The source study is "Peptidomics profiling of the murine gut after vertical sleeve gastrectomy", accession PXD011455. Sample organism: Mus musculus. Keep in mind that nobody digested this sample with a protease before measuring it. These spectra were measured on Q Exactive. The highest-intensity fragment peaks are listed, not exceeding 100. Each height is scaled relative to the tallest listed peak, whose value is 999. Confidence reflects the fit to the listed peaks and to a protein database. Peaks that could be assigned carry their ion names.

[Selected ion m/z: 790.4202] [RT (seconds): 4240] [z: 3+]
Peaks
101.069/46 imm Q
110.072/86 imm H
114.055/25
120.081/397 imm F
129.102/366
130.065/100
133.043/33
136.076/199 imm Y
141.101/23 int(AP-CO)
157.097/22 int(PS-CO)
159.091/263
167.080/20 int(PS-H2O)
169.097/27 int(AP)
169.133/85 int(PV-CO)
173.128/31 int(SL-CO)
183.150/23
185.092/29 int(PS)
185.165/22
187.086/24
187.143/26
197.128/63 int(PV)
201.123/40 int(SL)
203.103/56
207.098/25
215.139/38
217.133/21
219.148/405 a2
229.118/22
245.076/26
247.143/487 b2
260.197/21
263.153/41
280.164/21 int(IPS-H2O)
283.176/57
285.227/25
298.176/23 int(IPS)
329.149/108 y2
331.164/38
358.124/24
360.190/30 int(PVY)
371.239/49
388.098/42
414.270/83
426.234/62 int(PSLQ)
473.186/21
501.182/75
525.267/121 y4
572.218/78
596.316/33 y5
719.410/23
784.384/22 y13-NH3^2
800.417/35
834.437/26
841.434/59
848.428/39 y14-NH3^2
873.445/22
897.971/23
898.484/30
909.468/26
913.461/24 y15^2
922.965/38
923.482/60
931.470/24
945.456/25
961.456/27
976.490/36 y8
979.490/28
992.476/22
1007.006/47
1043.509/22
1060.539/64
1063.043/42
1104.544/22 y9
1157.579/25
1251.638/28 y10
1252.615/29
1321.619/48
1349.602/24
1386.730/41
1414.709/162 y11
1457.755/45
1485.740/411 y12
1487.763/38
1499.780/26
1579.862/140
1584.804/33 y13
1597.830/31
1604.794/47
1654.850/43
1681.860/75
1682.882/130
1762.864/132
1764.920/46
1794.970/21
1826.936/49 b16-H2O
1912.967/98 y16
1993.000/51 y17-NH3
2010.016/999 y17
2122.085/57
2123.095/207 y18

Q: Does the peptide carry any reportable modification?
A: No, none to report.

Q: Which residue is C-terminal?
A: Phenylalanine, written F.

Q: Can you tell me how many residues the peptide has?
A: Peptide length = 20 residues.

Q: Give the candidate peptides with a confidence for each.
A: FVIPSLQVAYFQRSHAPVYF, 99%

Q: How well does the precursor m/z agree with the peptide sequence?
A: theoretical_mz=790.4196; error=+0.8 ppm.

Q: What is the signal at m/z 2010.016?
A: m/z 2010.016 is y17: the last 17 residues (PSLQVAYFQRSHAPVYF), charge 1+.

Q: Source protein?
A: Carboxylic ester hydrolase (Ces2g, E9PV38), residues 417 to 436.